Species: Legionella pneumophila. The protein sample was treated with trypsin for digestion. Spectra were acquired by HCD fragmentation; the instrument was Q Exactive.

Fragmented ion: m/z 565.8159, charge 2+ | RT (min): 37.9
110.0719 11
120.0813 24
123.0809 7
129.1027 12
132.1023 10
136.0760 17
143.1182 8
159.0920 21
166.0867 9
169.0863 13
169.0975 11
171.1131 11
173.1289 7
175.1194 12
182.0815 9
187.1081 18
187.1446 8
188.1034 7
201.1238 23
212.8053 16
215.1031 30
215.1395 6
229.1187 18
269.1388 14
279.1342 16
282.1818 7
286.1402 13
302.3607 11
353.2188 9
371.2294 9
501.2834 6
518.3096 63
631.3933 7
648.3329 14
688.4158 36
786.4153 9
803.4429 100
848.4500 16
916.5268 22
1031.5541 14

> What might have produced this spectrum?
VDIN[Deamidated]GIPVFR
P(correct): 99%

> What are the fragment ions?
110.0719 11 none
120.0813 24 F immonium
123.0809 7 none
129.1027 12 none
132.1023 10 none
136.0760 17 none
143.1182 8 int. GI-CO
159.0920 21 none
166.0867 9 none
169.0863 13 none
169.0975 11 none
171.1131 11 int. GI
173.1289 7 none
175.1194 12 y1
182.0815 9 none
187.1081 18 a2
187.1446 8 none
188.1034 7 none
201.1238 23 int. DI-CO
212.8053 16 none
215.1031 30 b2
215.1395 6 none
229.1187 18 int. DI
269.1388 14 none
279.1342 16 none
282.1818 7 none
286.1402 13 int. IN[Deamidated]G
302.3607 11 none
353.2188 9 none
371.2294 9 none
501.2834 6 y4-NH3
518.3096 63 y4
631.3933 7 y5
648.3329 14 none
688.4158 36 y6
786.4153 9 y7-NH3
803.4429 100 y7
848.4500 16 none
916.5268 22 y8
1031.5541 14 y9